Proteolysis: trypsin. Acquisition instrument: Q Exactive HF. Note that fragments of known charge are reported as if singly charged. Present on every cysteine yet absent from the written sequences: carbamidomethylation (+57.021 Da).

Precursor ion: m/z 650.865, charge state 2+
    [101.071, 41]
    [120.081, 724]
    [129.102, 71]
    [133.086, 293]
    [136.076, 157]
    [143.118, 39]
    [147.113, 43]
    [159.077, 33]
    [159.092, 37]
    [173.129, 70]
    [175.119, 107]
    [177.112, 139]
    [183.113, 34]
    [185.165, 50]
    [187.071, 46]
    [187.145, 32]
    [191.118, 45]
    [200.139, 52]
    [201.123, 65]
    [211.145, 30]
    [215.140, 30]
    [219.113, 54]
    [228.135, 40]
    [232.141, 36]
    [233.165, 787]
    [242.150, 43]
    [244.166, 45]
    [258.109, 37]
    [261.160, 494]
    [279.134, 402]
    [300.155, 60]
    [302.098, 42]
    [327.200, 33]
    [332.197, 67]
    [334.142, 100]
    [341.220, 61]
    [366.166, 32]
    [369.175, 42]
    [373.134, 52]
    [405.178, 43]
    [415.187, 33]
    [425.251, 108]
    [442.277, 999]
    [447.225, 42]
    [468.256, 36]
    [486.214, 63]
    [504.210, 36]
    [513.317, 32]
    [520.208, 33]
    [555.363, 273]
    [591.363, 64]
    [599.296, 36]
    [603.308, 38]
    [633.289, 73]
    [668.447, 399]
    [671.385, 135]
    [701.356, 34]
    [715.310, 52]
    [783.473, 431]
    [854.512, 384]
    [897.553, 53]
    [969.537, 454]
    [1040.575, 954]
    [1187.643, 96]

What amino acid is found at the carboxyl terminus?
Arginine, symbol R.

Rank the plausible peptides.
LFADADLIPLGR [near certain, 99%]

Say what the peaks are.
- imm F, 120.081
- int AD-28, 159.077
- y1, 175.119
- int AD, 187.071
- int FA-28, 191.118
- int IP, 211.145
- int FA, 219.113
- y2, 232.141
- a2, 233.165
- int ADA, 258.109
- b2, 261.160
- int ADL, 300.155
- int DAD, 302.098
- b3, 332.197
- int FAD, 334.142
- int ADAD, 373.134
- int FADA, 405.178
- y4-17, 425.251
- y4, 442.277
- b4, 447.225
- y5, 555.363
- b6, 633.289
- y6, 668.447
- y7, 783.473
- y8, 854.512
- y9, 969.537
- y10, 1040.575
- y11, 1187.643

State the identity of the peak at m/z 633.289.
m/z 633.289 is b6: the first 6 residues (LFADAD), charge 1+.

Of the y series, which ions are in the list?
y1, y2, y4, y5, y6, y7, y8, y9, y10 and y11.

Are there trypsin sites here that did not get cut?
The peptide contains none.